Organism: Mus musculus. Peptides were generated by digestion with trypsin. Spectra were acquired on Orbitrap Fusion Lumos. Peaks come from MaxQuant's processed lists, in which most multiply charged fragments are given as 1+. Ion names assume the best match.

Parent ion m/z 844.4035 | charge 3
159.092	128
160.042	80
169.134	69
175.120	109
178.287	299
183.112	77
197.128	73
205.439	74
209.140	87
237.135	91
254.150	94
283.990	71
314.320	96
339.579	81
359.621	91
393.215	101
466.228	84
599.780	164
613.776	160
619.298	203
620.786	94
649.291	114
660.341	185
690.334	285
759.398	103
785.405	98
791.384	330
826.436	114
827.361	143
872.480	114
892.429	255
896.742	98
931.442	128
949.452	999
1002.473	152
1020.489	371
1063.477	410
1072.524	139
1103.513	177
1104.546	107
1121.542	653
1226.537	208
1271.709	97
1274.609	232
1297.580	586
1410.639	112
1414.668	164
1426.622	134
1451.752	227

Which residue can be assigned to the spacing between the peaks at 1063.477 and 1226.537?
The gap comes to 163.060. The residue that fits is tyrosine (Y), residue mass 163.063.

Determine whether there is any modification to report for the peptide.
No modification to report.

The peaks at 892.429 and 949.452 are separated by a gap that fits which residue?
Between the peaks lies a gap of 57.023, matching glycine (G), for which the residue mass is 57.021.

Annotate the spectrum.
169.134: internal PV-CO | 175.120: y1 | 197.128: internal PV | 254.150: b3 | 466.228: y9-H2O(2+) | 613.776: b12(2+) | 619.298: y5 | 649.291: b13(2+) | 690.334: y6 | 791.384: y7 | 892.429: y8 | 949.452: y9 | 1002.473: y10-H2O | 1020.489: y10 | 1063.477: b11 | 1121.542: y11 | 1226.537: b12 | 1297.580: b13

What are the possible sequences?
GPVLDGHNTGDYALTAGTTAMNAQR (99%)

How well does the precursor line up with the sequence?
The calculated m/z is 844.4030, so the error is +0.6 ppm.

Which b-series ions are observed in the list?
b3, b11, b12 and b13.

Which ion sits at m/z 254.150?
m/z 254.150 is b3: the first 3 residues (GPV), charge 1+.

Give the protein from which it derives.
Midasin (Mdn1, A2ANY6), residues 1709 to 1733.